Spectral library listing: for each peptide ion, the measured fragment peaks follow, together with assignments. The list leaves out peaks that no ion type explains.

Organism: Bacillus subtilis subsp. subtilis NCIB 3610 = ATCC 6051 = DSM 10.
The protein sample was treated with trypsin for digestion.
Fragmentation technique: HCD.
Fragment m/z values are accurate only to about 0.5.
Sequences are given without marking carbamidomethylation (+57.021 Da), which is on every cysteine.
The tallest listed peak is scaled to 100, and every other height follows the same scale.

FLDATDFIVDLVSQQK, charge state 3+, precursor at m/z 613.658
233.15 42 a(2)
243.04 12 b(2)-H2O
261.08 22 b(2)
275.09 16 y(2)
376.17 18 b(3)
385.11 23 y(3)-H2O
403.19 32 y(3)
490.17 100 y(4)
491.09 22 y(4) 13C
589.18 85 y(5)
590.24 21 y(5) 13C
645.16 15 b(6)-H2O
663.20 42 b(6)
697.05 14 y(12)^2
702.31 37 y(6)
703.30 13 y(6) 13C
792.23 18 b(7)-H2O
810.23 54 b(7)
811.34 19 b(7) 13C
817.35 89 y(7)
818.44 23 y(7) 13C
905.39 13 b(8)-H2O
916.39 50 y(8)
917.37 19 y(8) 13C
923.32 22 b(8)
Assignment confidence: 99%

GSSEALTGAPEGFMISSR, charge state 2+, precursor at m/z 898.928
214.09 5 b(3)-H2O
343.11 7 b(4)-H2O
349.12 11 y(3)
361.14 5 b(4)
414.05 12 b(5)-H2O
432.11 7 b(5)
462.21 6 y(4)
517.15 4 a(6)
527.19 6 b(6)-H2O
545.12 4 b(6)
593.17 7 y(5)
628.24 5 b(7)-H2O
756.25 8 b(9)-H2O
774.26 4 b(9)
797.31 16 y(7)
1023.48 100 y(9)
1024.59 30 y(9) 13C
1094.50 16 y(10)
1095.56 6 y(10) 13C
1151.54 52 y(11)
1152.67 24 y(11) 13C
Assignment confidence: 99%

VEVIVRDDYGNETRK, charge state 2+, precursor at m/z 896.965
201.14 23 a(2)
229.10 87 b(2)
286.23 12 y(2)-NH3
303.22 8 y(2)
328.17 69 b(3)
387.19 10 y(3)-NH3
404.25 71 y(3)
405.25 7 y(3) 13C
413.21 7 a(4)
441.21 23 b(4)
696.38 14 b(6)
704.23 9 y(6)
783.07 72 y(13)^2
811.23 37 b(7)
812.33 12 b(7) 13C
824.04 46 b(14)^2
850.31 9 y(7)-NH3
867.29 82 y(7)
868.47 18 y(7) 13C
926.42 100 b(8)
927.42 30 b(8) 13C
982.41 23 y(8)
1097.47 12 y(9)
Assignment confidence: 99%